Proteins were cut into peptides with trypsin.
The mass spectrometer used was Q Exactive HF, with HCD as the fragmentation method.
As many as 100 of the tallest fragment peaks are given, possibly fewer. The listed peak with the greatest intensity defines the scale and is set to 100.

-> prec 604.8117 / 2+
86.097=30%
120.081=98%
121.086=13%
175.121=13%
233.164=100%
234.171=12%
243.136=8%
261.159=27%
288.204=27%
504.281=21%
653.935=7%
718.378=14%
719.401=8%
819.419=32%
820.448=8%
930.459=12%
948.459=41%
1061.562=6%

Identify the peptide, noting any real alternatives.
FLETDVSEIR
Probability: 0.99

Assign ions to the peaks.
| m/z | ion |
|---|---|
| 86.097 | imm. L/I |
| 120.081 | imm. F |
| 121.086 | imm. F iso1 |
| 175.121 | y1 |
| 233.164 | a2 |
| 243.136 | internal LE |
| 261.159 | b2 |
| 288.204 | y2 |
| 504.281 | y4 |
| 718.378 | y6 |
| 819.419 | y7 |
| 930.459 | y8-H2O |
| 948.459 | y8 |
| 1061.562 | y9 |

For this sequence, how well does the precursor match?
Compared with the calculated m/z (604.8115), the error amounts to +0.3 ppm.

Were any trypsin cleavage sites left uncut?
None.

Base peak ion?
The peak at m/z 233.164 is the ion a2, which here means the first 2 residues (FL), charge 1+, minus CO.

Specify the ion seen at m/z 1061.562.
The peak at m/z 1061.562 belongs to y9, i.e. the last 9 residues (LETDVSEIR), charge 1+.